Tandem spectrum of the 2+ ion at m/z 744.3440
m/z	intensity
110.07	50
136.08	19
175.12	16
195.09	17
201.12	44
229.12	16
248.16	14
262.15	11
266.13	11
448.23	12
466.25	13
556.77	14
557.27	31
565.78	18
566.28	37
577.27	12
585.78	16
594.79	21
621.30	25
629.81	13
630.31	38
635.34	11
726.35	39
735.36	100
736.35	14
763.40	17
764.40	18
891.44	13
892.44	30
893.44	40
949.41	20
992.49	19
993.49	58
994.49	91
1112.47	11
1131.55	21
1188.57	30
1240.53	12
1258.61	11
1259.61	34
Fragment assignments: none
Match: unknown
Observed mass: 1486.673 Da

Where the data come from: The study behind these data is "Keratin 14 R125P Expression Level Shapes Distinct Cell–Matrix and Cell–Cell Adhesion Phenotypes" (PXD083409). Taxon: Homo sapiens. The sample: material: integrin adhesion complexes from keratinocytes; time: 72 h culture; extract: DTBP-crosslinked integrin adhesion complex isolation, in-gel trypsin digestion. The digestion used trypsin. Instrument for these spectra: Q Exactive HF.